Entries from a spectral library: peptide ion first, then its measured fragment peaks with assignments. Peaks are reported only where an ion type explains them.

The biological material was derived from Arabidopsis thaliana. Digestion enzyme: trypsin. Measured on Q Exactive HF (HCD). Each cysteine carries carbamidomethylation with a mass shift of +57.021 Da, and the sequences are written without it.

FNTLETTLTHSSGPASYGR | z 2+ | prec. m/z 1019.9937
#1 {175.119, 11} = y1+
#2 {232.140, 11} = y2+
#3 {262.119, 30} = b2+
#4 {345.156, 20} = b3-H2O+
#5 {363.167, 38} = b3+
#6 {395.205, 10} = y3+
#7 {458.236, 14} = b4-H2O+
#8 {482.237, 11} = y4+
#9 {553.268, 9} = y5+
#10 {650.327, 15} = y6+
#11 {707.350, 25} = y7+
#12 {717.853, 17} = y14++
#13 {782.375, 11} = y15++
#14 {789.379, 9} = b7-H2O+
#15 {794.379, 34} = y8+
#16 {838.917, 15} = y16++
#17 {881.412, 71} = y9+
#18 {889.441, 22} = y17++
#19 {946.465, 10} = y18++
#20 {1010.992, 39} = precursor-H2O++
#21 {1119.519, 100} = y11+
#22 {1232.602, 46} = y12+
#23 {1333.650, 47} = y13+
#24 {1434.698, 55} = y14+
#25 {1563.740, 44} = y15+
#26 {1676.825, 10} = y16+
Estimated confidence: near certain

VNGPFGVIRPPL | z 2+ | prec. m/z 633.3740
#1 {155.081, 13} = internal GP
#2 {197.092, 5} = b2-NH3+
#3 {211.144, 7} = y2-H2O+
#4 {214.118, 9} = b2+
#5 {217.134, 13} = internal PF-CO
#6 {229.154, 8} = y2+
#7 {245.128, 6} = internal PF
#8 {271.140, 5} = b3+
#9 {302.150, 8} = internal GPF
#10 {326.208, 27} = y3+
#11 {426.281, 6} = internal GVIR
#12 {482.308, 21} = y4+
#13 {498.305, 14} = y9++
#14 {555.255, 6} = b6-NH3+
#15 {595.393, 51} = y5+
#16 {694.465, 24} = y6+
#17 {751.482, 100} = y7+
#18 {898.551, 44} = y8+
#19 {940.540, 6} = b9+
#20 {995.607, 19} = y9+
#21 {1052.626, 31} = y10+
#22 {1149.644, 4} = y11-NH3+
Estimated confidence: near certain

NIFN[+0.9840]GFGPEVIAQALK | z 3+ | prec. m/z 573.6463
#1 {147.113, 13} = y1+
#2 {155.082, 10} = internal GP
#3 {185.129, 4} = internal IA
#4 {199.108, 8} = internal PE-CO
#5 {200.103, 8} = internal AQ
#6 {200.139, 100} = a2+
#7 {227.102, 20} = internal PE
#8 {228.134, 27} = b2+
#9 {260.197, 10} = y2+
#10 {262.119, 7} = internal GFG
#11 {263.102, 4} = internal FN[+0.9840]
#12 {271.140, 16} = internal AQA
#13 {284.124, 12} = internal GPE
#14 {313.187, 10} = internal IAQ
#15 {320.124, 12} = internal FN[+0.9840]G
#16 {326.172, 9} = internal PEV
#17 {331.234, 16} = y3+
#18 {375.203, 7} = b3+
#19 {377.143, 4} = internal N[+0.9840]GFG
#20 {383.193, 4} = internal GPEV
#21 {384.225, 11} = internal IAQA
#22 {441.282, 4} = y4-H2O+
#23 {442.267, 6} = y4-NH3+
#24 {459.293, 13} = y4+
#25 {475.787, 6} = y9-H2O++
#26 {484.792, 16} = y9++
#27 {530.329, 65} = y5+
#28 {547.251, 5} = b5+
#29 {643.414, 67} = y6+
#30 {694.323, 3} = b6+
#31 {733.325, 4} = b7-H2O+
#32 {734.314, 10} = b7-NH3+
#33 {742.482, 41} = y7+
#34 {751.337, 10} = b7+
#35 {853.513, 8} = y8-H2O+
#36 {871.526, 18} = y8+
#37 {960.412, 4} = b9-NH3+
#38 {968.577, 21} = y9+
#39 {977.438, 8} = b9+
#40 {1025.599, 23} = y10+
Estimated confidence: very likely